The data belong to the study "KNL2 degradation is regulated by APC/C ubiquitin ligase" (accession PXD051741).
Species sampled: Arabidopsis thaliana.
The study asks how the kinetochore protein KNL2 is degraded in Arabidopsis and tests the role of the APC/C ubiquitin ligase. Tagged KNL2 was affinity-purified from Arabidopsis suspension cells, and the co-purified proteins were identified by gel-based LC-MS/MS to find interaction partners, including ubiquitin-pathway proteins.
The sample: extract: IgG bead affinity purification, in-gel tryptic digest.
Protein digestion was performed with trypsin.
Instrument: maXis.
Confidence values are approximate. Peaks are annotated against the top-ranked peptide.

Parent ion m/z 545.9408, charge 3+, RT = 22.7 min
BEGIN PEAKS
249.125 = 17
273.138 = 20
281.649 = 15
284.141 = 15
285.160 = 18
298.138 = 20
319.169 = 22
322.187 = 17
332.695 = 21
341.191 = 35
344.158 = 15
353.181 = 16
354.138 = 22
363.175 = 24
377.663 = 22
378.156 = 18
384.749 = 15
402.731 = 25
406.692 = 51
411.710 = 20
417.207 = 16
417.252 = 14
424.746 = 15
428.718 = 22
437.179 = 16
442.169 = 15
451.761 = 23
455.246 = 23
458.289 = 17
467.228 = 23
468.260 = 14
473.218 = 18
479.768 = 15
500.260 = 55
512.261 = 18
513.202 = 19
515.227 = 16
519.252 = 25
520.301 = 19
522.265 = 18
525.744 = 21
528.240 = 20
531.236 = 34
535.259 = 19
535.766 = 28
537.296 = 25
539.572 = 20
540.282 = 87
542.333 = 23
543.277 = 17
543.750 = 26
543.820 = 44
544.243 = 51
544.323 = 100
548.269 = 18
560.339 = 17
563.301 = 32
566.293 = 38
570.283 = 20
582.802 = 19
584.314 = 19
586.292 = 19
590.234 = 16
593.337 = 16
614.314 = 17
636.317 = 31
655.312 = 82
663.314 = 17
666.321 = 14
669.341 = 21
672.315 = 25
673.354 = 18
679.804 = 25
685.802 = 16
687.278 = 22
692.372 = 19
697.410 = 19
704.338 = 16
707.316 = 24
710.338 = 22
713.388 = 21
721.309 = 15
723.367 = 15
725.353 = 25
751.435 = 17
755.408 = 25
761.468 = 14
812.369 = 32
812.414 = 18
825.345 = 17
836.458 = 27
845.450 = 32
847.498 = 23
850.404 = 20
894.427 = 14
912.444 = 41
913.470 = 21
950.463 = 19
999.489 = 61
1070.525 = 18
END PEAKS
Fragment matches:
y4+: 540.282
y5+ +D: 655.312
y8+ +GSL: 912.444
y9+ +S: 999.489
y10+ +A: 1070.525
y10++: 535.766
b3+ +HSE: 354.138
b4+ +I: 467.228
b5+ +V: 566.293
b6++ +A: 319.169
y8-H2O+: 894.427
b9-H2O+: 850.404
Top hit: HSEIVASGSLDHEVR, probability 0.99
Mods: none; Error: -0.4 ppm; Share of listed intensity explained: 19%; Backbone bonds with an ion: 7 of 14; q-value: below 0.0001; Measured neutral mass: 1634.801 Da